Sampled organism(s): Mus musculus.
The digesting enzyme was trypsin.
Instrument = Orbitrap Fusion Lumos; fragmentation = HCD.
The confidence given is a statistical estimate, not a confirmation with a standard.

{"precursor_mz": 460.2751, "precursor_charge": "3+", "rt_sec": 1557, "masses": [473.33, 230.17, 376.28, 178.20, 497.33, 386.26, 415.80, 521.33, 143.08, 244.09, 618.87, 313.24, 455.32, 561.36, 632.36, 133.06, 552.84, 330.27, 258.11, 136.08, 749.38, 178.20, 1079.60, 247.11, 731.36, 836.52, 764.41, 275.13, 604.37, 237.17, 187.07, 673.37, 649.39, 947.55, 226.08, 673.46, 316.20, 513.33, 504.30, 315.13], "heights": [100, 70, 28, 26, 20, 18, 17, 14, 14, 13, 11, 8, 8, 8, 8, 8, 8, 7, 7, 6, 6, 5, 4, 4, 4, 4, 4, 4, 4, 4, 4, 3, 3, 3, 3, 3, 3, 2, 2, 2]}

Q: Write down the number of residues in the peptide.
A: 8 residues long.

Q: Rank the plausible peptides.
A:
1. AADQYK(tmt)PK(tmt) (99%)

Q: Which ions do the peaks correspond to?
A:
y2 473.33
intact tag 230.17
y1 376.28
y4++ 497.33
y3++ 415.80
internal YK(tmt) 521.33
b2 143.08
internal DQ 244.09
y6++ 618.87
y2-H2O 455.32
y5++ 561.36
y5-NH3++ 552.84
b3 258.11
imm Y 136.08
internal DQYK(tmt) 764.41
y2++ 237.17
internal AD 187.07
internal QYK(tmt) 649.39
internal ADQ 315.13

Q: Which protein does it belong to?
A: Fatty acid synthase (Fasn, P19096), residues 2422 to 2429.

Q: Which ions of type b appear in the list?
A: b2 and b3.

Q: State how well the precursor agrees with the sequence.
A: Calc. m/z 460.2747, error +0.9 ppm.

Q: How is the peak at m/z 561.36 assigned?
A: The signal at m/z 561.36 corresponds to y5++, namely the last 5 residues (QYKPK), charge 2+.